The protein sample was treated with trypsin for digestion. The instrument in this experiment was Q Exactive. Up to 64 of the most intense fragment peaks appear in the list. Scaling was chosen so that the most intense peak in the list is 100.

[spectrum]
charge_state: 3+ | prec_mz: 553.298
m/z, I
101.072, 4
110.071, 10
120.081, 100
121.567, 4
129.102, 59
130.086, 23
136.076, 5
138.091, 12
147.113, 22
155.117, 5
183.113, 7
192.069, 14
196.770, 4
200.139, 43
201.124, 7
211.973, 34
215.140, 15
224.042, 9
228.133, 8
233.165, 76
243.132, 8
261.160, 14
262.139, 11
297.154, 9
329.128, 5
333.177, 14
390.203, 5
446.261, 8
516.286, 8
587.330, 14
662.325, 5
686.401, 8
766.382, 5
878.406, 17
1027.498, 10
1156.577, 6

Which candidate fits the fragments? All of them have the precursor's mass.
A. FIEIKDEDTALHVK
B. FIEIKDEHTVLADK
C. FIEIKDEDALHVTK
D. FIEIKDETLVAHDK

Answer: B
Tally of matched b and y ions: 4 for A, 7 for B, 4 for C and 5 for D.

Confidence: confident
Assignments: 110.07 (H immonium), 120.08 (F immonium), 129.10 (y1-H2O), 130.09 (y1-NH3), 147.11 (y1), 183.11 (int. TV-H2O), 201.12 (int. TV), 215.14 (int. IE-CO), 233.17 (a2), 243.13 (int. IE), 261.16 (b2), 262.14 (y2), 333.18 (y3), 390.20 (b3), 446.26 (y4), 1027.50 (y9)